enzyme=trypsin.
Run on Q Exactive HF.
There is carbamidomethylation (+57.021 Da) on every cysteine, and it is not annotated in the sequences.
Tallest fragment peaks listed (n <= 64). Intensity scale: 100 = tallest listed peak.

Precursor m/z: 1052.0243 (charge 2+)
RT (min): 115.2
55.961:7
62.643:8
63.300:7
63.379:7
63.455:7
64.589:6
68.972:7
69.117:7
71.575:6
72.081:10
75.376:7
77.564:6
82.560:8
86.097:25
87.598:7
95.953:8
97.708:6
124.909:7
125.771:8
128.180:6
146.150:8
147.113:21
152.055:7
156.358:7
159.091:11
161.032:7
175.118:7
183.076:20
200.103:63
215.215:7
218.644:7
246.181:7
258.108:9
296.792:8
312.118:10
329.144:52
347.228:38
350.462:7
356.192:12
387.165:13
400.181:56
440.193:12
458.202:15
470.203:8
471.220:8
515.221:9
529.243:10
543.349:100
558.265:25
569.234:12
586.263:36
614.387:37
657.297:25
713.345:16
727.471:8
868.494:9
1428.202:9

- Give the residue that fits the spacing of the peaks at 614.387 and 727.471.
  Gap of 113.084 observed, consistent with residue mass 113.084 for leucine or isoleucine (L/I).

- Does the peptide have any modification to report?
  Nope.

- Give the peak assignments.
  m/z 147.113: y1 +K
m/z 246.181: y2 +V
m/z 347.228: y3 +T
m/z 543.349: y5 +PV
m/z 614.387: y6 +A
m/z 727.471: y7 +I
m/z 200.103: b2 +AQ
m/z 329.144: b3 +E
m/z 400.181: b4 +A
m/z 586.263: b5 +W
m/z 657.297: b6 +A
m/z 183.076: b2-NH3
m/z 312.118: b3-NH3
m/z 569.234: b5-NH3
m/z 558.265: a5
m/z 258.108: int QE
m/z 387.165: int EAW
m/z 458.202: int EAWA
m/z 515.221: int QEAW
m/z 72.081: imm(V)
m/z 86.097: imm(L/I)
m/z 159.091: imm(W)

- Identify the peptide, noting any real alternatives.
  {"AQEAWAADAFADEIAPVTVK": 0.99}

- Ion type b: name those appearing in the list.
  b2, b3, b4, b5 and b6.

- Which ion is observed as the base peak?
  The m/z 543.349 peak is y5, meaning the last 5 residues (PVTVK), charge 1+.

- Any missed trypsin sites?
  None present.